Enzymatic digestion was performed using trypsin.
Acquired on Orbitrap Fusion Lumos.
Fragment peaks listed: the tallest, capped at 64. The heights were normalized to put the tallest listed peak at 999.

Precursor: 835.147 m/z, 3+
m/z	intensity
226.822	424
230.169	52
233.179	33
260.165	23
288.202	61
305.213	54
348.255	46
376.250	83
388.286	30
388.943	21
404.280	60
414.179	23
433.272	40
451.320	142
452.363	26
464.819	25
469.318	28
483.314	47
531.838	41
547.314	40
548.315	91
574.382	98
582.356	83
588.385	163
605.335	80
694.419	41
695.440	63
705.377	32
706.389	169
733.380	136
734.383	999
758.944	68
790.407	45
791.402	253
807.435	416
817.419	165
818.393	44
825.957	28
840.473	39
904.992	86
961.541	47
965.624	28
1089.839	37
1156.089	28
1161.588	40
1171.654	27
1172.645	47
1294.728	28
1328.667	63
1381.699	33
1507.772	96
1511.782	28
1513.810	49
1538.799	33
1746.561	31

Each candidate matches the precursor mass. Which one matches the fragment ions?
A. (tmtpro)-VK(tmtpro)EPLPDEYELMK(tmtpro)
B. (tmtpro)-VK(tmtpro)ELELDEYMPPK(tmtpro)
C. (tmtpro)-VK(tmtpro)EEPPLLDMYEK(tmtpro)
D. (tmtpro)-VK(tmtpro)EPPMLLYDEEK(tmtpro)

A, (tmtpro)-VK(tmtpro)EPLPDEYELMK(tmtpro).

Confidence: 99%
Peaks accounted for: b5^2 at 588.385, y1 at 451.320, b10^2 at 904.992, y2 at 582.356, b8^2 at 758.944, y3 at 695.440, y8 at 1328.667, b1 at 404.280, tag ion at 305.213, b3^2 at 483.314, b11^2 at 961.541, b7^2 at 694.419, b4^2 at 531.838, b9^2 at 840.473, y10 at 1538.799, b3 at 965.624